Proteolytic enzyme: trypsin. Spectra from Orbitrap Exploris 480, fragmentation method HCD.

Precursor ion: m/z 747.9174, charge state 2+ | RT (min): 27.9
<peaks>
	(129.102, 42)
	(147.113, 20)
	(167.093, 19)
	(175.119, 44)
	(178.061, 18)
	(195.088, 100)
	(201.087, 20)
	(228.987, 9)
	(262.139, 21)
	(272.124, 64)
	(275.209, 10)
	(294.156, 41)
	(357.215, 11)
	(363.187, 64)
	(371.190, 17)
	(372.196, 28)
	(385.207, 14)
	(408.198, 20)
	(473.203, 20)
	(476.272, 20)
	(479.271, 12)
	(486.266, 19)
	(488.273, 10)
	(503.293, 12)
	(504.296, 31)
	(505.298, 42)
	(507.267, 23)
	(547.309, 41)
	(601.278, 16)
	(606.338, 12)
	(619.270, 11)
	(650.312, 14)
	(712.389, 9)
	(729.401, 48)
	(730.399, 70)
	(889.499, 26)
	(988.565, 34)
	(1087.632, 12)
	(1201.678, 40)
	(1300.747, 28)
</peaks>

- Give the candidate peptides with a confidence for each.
  GHVNVVGSVEELKK
Conf.: 99%

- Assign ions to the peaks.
  195.088 b2; 129.102 y1-H2O; 294.156 b3; 1201.678 y11; 988.565 y9; 1300.747 y12; 889.499 y8; 507.267 b5; 147.113 y1; 408.198 b4; 167.093 a2; 1087.632 y10; 479.271 a5; 606.338 b6; 275.209 y2

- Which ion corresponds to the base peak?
  m/z 195.088 is labelled b2, which refers to the first 2 residues (GH), charge 1+.

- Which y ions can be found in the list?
  y1, y2, y8, y9, y10, y11 and y12.

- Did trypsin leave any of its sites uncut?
  The sequence shows 1: after K13.

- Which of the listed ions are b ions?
  b2, b3, b4, b5 and b6.